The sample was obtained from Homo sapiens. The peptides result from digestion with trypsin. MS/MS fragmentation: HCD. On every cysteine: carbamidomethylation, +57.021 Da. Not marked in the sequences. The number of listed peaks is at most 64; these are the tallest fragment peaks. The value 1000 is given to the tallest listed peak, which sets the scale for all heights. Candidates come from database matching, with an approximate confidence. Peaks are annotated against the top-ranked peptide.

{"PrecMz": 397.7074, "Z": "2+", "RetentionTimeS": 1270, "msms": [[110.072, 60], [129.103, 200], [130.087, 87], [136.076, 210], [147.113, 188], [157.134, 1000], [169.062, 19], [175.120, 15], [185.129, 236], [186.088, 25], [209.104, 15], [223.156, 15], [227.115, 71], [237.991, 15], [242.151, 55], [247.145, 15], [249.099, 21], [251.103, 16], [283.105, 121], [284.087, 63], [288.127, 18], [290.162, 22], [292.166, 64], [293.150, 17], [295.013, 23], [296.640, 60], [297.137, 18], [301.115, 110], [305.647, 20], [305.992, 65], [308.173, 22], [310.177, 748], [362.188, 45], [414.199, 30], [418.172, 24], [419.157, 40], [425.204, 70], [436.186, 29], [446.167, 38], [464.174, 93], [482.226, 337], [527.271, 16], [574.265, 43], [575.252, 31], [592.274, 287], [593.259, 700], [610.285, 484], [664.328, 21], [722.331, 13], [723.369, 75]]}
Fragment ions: 147.113 y1, 310.177 y2, 425.204 y3, 482.226 y4, 610.285 y5, 305.647 y5^2, 723.369 y6, 362.188 y6^2, 185.129 b2, 129.103 y1-18, 130.087 y1-17, 292.166 y2-18, 293.150 y2-17, 592.274 y5-18, 593.259 y5-17, 296.640 y5-18^2, 157.134 a2, 186.088 QG internal, 242.151 LQ internal, 301.115 QGD internal, 414.199 LQGD internal, 136.076 immonium Y
Proposed peptide: ALQGDYK (prob. 0.99)
Monoisotopic mass: 793.3970 Da | Precursor error: +4.1 ppm | Intensity explained: 84% | Backbone bonds with an ion: 6 of 6 | Observed mass: 793.400 Da